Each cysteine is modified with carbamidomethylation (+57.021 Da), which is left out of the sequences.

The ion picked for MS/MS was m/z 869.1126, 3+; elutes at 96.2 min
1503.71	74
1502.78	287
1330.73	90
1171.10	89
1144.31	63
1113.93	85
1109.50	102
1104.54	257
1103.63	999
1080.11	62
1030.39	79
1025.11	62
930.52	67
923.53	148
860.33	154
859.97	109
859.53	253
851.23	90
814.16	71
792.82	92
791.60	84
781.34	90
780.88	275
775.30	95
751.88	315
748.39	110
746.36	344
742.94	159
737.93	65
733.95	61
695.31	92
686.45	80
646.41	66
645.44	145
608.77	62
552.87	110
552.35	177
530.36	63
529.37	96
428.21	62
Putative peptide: AKTELSSAGSTEINLPFITADASGPK - very likely, 90%
PTMs: none; Calculated monoisotopic mass: 2604.3283 Da; Intensity explained: 63%; Cleavages seen: 7 of 25; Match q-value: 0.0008; From protein: Uncharacterized protein (AB1Y20_008912, A0AB34K312); Stretches of unproven order: A1-I13, P16-F17, A20-A22, S23-K26
Annotated peaks: 1103.63 is y11, 746.36 is y8, 751.88 is b15^2, 1502.78 is b15, 1104.54 is y11+i, 859.53 is y9, 552.35 is y11^2, 742.94 is b15-18^2, 645.44 is y7, 1109.50 is b22^2, 695.31 is b14^2, 1330.73 is y13, 791.60 is b16-18^2, 686.45 is b14-18^2, 1503.71 is b15+i, 930.52 is b18^2, 646.41 is y7+i, 608.77 is y12^2

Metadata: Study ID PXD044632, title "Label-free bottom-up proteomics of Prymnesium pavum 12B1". The sample originates from Prymnesium parvum. Conditions of this sample: strain: 12B1; material: lyophilized cell pellet; extract: tryptic peptides (urea/SDS lysate). Digestion protease: trypsin. Instrument = Orbitrap Fusion; fragmentation = CID. Fragment tolerance: 0.5 m/z.